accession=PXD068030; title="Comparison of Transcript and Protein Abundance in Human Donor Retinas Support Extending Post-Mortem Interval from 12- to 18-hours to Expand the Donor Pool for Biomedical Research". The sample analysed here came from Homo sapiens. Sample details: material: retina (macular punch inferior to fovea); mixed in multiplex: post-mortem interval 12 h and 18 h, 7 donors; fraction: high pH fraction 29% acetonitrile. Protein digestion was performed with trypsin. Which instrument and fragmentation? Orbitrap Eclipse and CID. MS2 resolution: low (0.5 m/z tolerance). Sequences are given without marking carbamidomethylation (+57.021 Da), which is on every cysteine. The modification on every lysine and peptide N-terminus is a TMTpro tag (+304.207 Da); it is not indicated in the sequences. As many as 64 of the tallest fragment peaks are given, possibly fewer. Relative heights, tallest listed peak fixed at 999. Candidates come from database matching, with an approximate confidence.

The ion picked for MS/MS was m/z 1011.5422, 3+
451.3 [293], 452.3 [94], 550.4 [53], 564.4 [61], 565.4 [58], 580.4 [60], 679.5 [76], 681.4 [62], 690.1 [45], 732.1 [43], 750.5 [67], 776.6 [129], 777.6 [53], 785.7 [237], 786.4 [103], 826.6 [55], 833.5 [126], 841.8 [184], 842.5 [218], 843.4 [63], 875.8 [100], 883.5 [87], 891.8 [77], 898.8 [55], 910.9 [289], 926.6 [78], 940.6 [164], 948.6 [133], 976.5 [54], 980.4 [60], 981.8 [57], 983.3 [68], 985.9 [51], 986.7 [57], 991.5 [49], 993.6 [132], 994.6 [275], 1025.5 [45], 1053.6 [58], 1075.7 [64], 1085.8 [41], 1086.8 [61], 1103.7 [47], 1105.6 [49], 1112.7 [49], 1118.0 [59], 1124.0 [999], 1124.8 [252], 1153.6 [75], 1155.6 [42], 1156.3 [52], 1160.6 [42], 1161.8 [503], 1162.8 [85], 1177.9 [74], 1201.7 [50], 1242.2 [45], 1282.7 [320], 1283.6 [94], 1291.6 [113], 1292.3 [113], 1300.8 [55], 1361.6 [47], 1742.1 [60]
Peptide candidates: {"VFMEDVGAEPGSILTELGGFEVK": 0.99}
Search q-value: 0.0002; Species: Homo sapiens; Observed mass: 3031.605 Da; Order taken from the database: V1-V6, G7-A8, P10-E16
What each peak is: {"1282.7": "b9", "451.3": "y1", "940.6": "y6", "1291.6": "b22²⁺", "875.8": "b14²⁺ or y14²⁺", "1283.6": "b9 M+1", "452.3": "y1 M+1", "883.5": "y5", "679.5": "y3", "1153.6": "b8", "1177.9": "b20²⁺", "1075.7": "b18²⁺", "1053.6": "y7", "826.6": "y4", "550.4": "y2", "1025.5": "b6"}